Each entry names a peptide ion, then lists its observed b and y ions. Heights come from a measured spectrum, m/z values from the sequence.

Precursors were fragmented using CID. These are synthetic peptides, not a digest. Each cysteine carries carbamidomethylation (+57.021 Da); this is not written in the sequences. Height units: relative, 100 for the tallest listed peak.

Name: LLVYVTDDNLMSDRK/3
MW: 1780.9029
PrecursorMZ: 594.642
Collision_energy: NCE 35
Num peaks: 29
209.624 1 y3 2+
227.175 11 b2
253.140 1 y4 2+
303.214 1 y2
326.244 4 b3
375.202 1 y6 2+
418.241 1 y3
432.224 1 y7 2+
489.307 3 b4
489.737 3 y8 2+
505.273 1 y4
547.251 2 y9 2+
636.313 1 y5
647.309 15 y11 2+
689.423 1 b6
728.840 46 y12 2+
749.397 1 y6
778.375 100 y13 2+
804.450 1 b7
818.406 1 b14 2+
834.917 5 y14 2+
863.440 1 y7
919.477 1 b8
978.467 1 y8
1033.520 1 b9
1093.494 1 y9
1146.604 1 b10
1194.542 1 y10
1277.645 1 b11

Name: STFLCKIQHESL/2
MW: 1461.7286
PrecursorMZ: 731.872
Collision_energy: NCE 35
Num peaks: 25
219.134 1 y2
336.155 9 b3
348.177 1 y3
369.186 1 b6 2+
449.239 9 b4
485.235 26 y4
507.755 3 y8 2+
558.287 30 b9 2+
564.298 12 y9 2+
609.270 25 b5
613.294 15 y5
622.808 100 b10 2+
637.832 38 y10 2+
666.324 69 b11 2+
688.356 7 y11 2+
737.365 3 b6
850.449 20 b7
854.473 16 y7
978.508 34 b8
1014.504 34 y8
1115.567 15 b9
1127.588 9 y9
1244.609 1 b10
1274.656 2 y10
1331.641 1 b11

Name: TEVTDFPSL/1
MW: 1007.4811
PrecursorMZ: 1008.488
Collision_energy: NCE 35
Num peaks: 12
316.187 8 y3
330.166 2 b3
431.214 1 b4
463.255 17 y4
546.241 6 b5
578.282 4 y5
679.330 6 y6
693.309 100 b6
778.398 8 y7
790.362 6 b7
877.394 10 b8
907.441 1 y8

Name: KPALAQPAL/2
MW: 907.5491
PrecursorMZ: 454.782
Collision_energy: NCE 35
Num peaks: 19
132.102 6 y1
203.139 2 y2
226.155 3 b2
241.160 1 b5 2+
297.192 8 b3
300.192 85 y3
305.190 2 b6 2+
353.716 22 b7 2+
389.235 85 b8 2+
410.276 18 b4
428.250 13 y4
481.313 22 b5
499.287 4 y5
609.372 100 b6
612.372 2 y6
683.409 3 y7
706.425 1 b7
777.462 57 b8
780.461 1 y8

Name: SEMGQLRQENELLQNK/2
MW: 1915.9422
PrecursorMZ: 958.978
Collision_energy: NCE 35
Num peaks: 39
348.122 1 b3
389.214 9 y3
405.144 1 b4
494.259 1 y8 2+
502.298 22 y4
530.248 2 b9 2+
533.202 1 b5
587.269 5 b10 2+
615.382 24 y5
636.339 1 y10 2+
646.286 3 b6
651.791 10 b11 2+
692.881 2 y11 2+
708.333 17 b12 2+
744.425 7 y6
756.910 9 y12 2+
764.875 7 b13 2+
785.421 13 y13 2+
802.388 20 b7
828.904 5 b14 2+
850.941 100 y14 2+
858.468 19 y7
885.926 5 b15 2+
915.462 9 y15 2+
930.446 13 b8
987.511 3 y8
1059.489 35 b9
1115.569 8 y9
1173.532 19 b10
1271.670 8 y10
1302.574 53 b11
1384.754 4 y11
1415.658 55 b12
1512.813 6 y12
1528.742 75 b13
1569.834 2 y13
1656.801 38 b14
1700.875 1 y14
1770.844 4 b15

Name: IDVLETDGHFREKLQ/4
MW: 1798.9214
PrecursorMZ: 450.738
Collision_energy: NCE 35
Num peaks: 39
147.076 1 y1
225.138 1 y5 3+
229.118 12 b2
259.153 1 y4 2+
260.160 1 y2
274.161 1 y6 3+
319.847 1 y7 3+
328.187 5 b3
337.203 1 y5 2+
338.854 8 y8 3+
377.196 2 y9 3+
388.255 1 y3
410.879 14 y10 3+
428.551 1 b11 3+
441.271 2 b4
471.565 1 b12 3+
490.738 1 b9 2+
507.778 6 y8 2+
517.298 1 y4
524.611 100 y13 3+
551.958 1 b14 3+
562.953 93 y14 3+
565.291 12 y9 2+
570.313 2 b5
615.815 11 y10 2+
642.323 1 b11 2+
671.361 10 b6
673.399 1 y5
680.336 36 y11 2+
736.878 21 y12 2+
770.891 1 b13 2+
786.388 1 b7
786.412 1 y13 2+
820.468 1 y6
827.433 1 b14 2+
843.409 1 b8
980.468 1 b9
1014.548 1 y8
1129.575 1 y9